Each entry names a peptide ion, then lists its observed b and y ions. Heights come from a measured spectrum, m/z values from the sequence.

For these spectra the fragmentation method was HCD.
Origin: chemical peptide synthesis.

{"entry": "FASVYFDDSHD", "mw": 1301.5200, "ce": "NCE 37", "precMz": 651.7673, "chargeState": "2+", "peak_mz": [134.045, 219.113, 271.104, 306.145, 358.136, 473.163, 588.190, 735.258, 898.321, 997.390, 1084.422, 1155.459], "relInt": [4, 100, 100, 41, 56, 35, 46, 51, 53, 7, 13, 8], "assignment": ["y1", "b2", "y2", "b3", "y3", "y4", "y5", "y6", "y7", "y8", "y9", "y10"]}

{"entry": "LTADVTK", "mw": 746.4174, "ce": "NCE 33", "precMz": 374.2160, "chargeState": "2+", "peak_mz": [147.113, 215.139, 248.160, 347.229, 462.256, 533.293, 634.341], "relInt": [37, 23, 100, 41, 31, 79, 100], "assignment": ["y1", "b2", "y2", "y3", "y4", "y5", "y6"]}

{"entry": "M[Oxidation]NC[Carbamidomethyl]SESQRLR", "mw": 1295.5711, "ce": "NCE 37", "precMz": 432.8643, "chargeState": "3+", "peak_mz": [175.119, 262.086, 286.685, 288.203, 330.201, 394.722, 438.238, 518.254, 575.275], "relInt": [75, 8, 8, 12, 84, 66, 100, 59, 26], "assignment": ["y1", "b2", "y4++", "y2", "y5++", "y6++", "y7++", "y8++", "y9++"]}

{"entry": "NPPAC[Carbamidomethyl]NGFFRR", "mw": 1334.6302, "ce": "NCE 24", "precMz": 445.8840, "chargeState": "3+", "peak_mz": [175.119, 212.103, 398.714, 478.730, 514.248, 562.775, 611.301], "relInt": [2, 4, 1, 5, 12, 100, 5], "assignment": ["y1", "b2", "y6++", "y7++", "y8++", "y9++", "y10++"]}

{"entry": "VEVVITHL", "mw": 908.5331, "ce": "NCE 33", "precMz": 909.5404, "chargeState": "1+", "peak_mz": [229.118, 269.161, 328.187, 370.208, 427.255, 483.293, 540.339, 582.361, 641.387, 681.429, 778.446, 810.472], "relInt": [47, 96, 100, 77, 49, 33, 16, 12, 11, 9, 11, 3], "assignment": ["b2", "y2", "b3", "y3", "b4", "y4", "b5", "y5", "b6", "y6", "b7", "y7"]}